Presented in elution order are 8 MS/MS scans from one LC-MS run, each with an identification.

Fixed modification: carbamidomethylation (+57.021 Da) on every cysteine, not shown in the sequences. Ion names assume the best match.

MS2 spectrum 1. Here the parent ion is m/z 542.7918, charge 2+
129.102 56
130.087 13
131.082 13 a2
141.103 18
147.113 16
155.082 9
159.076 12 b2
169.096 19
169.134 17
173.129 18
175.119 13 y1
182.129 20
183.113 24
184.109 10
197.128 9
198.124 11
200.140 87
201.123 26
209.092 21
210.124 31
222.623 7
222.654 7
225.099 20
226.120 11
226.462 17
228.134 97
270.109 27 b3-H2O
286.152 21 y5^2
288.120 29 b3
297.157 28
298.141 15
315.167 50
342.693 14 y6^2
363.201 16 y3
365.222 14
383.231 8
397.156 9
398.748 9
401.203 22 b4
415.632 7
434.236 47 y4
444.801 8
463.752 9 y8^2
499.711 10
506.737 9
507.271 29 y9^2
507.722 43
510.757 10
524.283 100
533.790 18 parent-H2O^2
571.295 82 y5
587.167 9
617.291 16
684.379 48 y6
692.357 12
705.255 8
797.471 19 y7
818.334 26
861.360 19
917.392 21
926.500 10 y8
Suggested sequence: ASELLHATSR
Probability correct: 99%
Other candidates: none in contention
Modified residues: none | Cleavages seen: 8 of 9

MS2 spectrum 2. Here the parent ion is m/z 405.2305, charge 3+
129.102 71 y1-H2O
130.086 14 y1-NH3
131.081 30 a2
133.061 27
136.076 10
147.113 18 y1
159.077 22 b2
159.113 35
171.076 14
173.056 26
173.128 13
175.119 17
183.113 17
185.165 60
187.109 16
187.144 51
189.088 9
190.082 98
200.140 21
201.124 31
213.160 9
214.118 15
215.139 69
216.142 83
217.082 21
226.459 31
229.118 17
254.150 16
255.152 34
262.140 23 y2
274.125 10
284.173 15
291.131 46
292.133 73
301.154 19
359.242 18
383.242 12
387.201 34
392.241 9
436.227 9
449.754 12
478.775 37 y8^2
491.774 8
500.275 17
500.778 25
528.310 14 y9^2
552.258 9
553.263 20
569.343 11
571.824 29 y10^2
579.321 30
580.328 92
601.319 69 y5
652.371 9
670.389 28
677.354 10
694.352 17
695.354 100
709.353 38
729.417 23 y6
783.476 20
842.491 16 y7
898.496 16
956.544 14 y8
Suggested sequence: ASVNIKPLEDK
Probability correct: 99%
Other candidates: none in contention
Modified residues: none | Cleavages seen: 8 of 10

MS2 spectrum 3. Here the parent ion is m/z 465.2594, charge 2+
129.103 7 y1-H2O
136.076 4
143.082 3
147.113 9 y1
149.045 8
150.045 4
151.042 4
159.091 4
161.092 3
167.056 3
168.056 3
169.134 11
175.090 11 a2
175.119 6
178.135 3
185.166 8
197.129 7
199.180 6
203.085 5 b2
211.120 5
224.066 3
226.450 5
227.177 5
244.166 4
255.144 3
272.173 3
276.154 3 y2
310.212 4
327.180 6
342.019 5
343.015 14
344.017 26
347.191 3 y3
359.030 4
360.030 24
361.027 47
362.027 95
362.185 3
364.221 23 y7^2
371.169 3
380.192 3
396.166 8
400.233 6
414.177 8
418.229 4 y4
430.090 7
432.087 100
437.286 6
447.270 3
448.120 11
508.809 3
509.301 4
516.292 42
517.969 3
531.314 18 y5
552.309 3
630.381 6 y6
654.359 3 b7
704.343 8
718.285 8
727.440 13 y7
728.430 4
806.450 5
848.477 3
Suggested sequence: MAPVLAAEK
Probability correct: 90%
Other candidates: none in contention
Modified residues: none | Cleavages seen: 7 of 8

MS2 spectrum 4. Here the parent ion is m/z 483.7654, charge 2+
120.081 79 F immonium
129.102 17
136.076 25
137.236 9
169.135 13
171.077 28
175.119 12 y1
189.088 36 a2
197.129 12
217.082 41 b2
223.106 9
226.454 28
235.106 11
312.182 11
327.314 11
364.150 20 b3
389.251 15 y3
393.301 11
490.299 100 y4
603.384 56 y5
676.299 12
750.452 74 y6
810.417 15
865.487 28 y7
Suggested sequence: TDFLTLTR
Probability correct: 99%
Other candidates: none in contention
Modified residues: none | Cleavages seen: 6 of 7

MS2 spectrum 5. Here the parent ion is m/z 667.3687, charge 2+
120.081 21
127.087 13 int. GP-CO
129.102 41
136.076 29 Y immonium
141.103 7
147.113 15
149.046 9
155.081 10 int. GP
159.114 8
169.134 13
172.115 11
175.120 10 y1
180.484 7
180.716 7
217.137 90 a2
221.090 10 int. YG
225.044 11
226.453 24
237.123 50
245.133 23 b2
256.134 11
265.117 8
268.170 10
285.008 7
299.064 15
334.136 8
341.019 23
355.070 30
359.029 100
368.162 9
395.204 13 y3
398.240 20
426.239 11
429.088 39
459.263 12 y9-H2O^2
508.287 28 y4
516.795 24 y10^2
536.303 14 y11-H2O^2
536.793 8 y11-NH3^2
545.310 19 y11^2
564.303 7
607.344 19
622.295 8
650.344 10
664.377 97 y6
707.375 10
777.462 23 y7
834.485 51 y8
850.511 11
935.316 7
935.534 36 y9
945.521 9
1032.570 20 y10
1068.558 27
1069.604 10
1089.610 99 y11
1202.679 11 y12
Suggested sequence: MLGPTGIGVLYGR
Probability correct: 99%
Other candidates: none in contention
Modified residues: none | Cleavages seen: 10 of 12

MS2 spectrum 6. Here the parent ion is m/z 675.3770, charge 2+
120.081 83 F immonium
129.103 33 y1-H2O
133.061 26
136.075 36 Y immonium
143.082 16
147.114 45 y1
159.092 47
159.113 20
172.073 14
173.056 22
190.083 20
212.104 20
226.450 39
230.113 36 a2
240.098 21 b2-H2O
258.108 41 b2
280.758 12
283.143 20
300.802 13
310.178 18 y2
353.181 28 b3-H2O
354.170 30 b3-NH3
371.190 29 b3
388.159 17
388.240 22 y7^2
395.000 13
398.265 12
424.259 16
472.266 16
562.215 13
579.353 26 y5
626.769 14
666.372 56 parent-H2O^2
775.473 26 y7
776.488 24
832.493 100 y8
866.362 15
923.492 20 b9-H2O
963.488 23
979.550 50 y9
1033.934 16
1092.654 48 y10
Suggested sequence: QELFGPVAVVYK
Probability correct: 99%
Other candidates: none in contention
Modified residues: none | Cleavages seen: 7 of 11

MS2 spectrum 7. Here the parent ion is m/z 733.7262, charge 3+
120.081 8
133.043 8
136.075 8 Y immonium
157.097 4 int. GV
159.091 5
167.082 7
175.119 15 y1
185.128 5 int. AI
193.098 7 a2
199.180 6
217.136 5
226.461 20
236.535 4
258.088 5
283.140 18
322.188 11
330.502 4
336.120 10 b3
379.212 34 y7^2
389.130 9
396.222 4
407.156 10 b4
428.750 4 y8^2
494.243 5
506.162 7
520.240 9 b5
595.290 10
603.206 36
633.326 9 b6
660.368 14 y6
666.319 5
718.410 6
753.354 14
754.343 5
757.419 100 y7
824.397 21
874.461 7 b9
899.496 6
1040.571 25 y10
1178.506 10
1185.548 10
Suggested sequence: GYDAILLGAIGDPSVPSGVLER
Probability correct: 90%
Other candidates: none in contention
Modified residues: none | Cleavages seen: 10 of 21

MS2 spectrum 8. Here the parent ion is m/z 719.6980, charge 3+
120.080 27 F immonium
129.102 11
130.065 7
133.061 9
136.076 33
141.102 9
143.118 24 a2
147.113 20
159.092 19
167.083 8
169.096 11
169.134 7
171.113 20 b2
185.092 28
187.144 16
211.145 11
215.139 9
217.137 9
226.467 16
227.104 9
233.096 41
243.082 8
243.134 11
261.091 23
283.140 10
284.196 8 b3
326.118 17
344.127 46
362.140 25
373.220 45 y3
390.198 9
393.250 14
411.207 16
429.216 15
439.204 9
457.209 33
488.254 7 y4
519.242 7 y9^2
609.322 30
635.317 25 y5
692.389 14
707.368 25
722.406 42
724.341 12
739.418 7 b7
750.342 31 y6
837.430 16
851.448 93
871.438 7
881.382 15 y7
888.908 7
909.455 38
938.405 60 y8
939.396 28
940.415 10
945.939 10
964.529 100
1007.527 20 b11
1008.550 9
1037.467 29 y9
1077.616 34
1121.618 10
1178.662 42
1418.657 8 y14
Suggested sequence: AVLPIMNPGGGIVGMDFDPTR
Probability correct: 99%
Other candidates: none in contention
Modified residues: none | Cleavages seen: 11 of 20
Likely co-fragmented peptide: EMTLLELSEFVK [z=2] - y1 147.113, b2 261.091, b3 362.140, y3 393.250, y5 609.322, y6 722.406, y7 851.448, y8 964.529, y9 1077.616, y10 1178.662

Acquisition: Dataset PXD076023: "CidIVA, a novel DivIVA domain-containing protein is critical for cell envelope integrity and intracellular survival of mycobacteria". FLAG immunoprecipitation from cell lysates; reduction with TCEP, alkylation with iodoacetamide, trypsin digestion 16 h at 37 °C, C18 cleanup; LC-MS/MS on Orbitrap, Proteome Discoverer results. The sample: organism: Mycobacterium smegmatis; material: cell lysate immunoprecipitate; treatment: anti-FLAG pull-down; time: 12 h growth. The peptides result from digestion with trypsin. The spectra come from orbitrap, and fragmentation was by HCD.